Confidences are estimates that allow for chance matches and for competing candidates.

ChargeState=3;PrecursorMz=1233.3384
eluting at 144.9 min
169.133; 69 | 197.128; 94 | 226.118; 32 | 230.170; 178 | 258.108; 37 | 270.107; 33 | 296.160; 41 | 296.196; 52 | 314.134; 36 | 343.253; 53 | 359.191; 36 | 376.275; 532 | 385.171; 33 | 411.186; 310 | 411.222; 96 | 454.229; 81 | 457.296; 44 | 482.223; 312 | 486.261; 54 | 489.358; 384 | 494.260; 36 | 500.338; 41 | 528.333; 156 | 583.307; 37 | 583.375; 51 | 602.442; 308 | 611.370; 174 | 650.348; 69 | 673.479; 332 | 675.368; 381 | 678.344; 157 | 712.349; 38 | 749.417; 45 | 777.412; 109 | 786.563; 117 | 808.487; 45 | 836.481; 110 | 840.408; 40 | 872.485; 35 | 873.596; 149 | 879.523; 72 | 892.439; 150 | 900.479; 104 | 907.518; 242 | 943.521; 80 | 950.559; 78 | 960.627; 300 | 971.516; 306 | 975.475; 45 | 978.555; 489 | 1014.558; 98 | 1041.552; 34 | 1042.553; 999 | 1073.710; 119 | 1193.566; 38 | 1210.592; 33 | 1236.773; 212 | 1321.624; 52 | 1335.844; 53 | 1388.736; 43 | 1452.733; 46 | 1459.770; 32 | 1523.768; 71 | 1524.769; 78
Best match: (+229.16)-LGGAM(+15.99)PQAAPPTDAPVVDTAEQVYISSLALLK(+229.16)
Reliability: secure
Also possible: nothing close
Modified residues: a TMT 6/10/11-plex tag on the N-terminus, oxidation on M5 and a TMT 6/10/11-plex tag on K32
Chemical formula: C160[13C]8H275N37[15N]2O51S
Intensity explained: 86%
Cleavages seen: 19 of 31
From protein: 26S proteasome non-ATPase regulatory subunit 14 (Rpn11, Q9V3H2)
Position in protein: 7-38
Observed mass: 3696.993 Da
Order not fixed by the main ion series: P6-Q7, P10-D13, P15-Q22
Ion assignments: b9+ = 1042.55, y1+ = 376.28, b9-CH4SO+ = 978.56, y2+ = 489.36, b5+ = 675.37, y4+ = 673.48, internal PPTDA = 482.22, internal PPTD = 411.19, y3+ = 602.44, b8+ = 971.52, y7+ = 960.63, b8-CH4SO+ = 907.52, y9+ = 1236.77, intact tag = 230.17, b5-CH4SO+ = 611.37, b4+ = 528.33, y6+ = 873.60, y8+ = 1073.71, y5+ = 786.56, b7-CH4SO+ = 836.48, b7+ = 900.48, a9+ = 1014.56, internal PVVD = 411.22, internal PV = 197.13, a8+ = 943.52, b14+ isotope = 1524.77, b14+ = 1523.77, internal PV-CO = 169.13, y10+ = 1335.84, b1+ = 343.25, internal PVV = 296.20, b13+ = 1452.73, b3+ = 457.30, b13-CH4SO+ = 1388.74, a4+ = 500.34, internal PPT = 296.16, internal EQ = 258.11, internal PVVDTA = 583.31, internal SSLA = 359.19, internal PTD = 314.13, a7+ = 872.49, internal PTDA = 385.17, internal PQ = 226.12, b14-CH4SO+ = 1459.77

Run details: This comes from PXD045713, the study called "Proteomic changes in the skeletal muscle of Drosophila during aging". This one is from Drosophila melanogaster. Sample conditions: run type: fraction series; strain: w1118; material: thorax (skeletal muscle), male; mixed conditions: age 1 week and 8 weeks; fraction: 1. The enzyme used for digestion was trypsin. Recorded with HCD fragmentation (instrument: Orbitrap Fusion).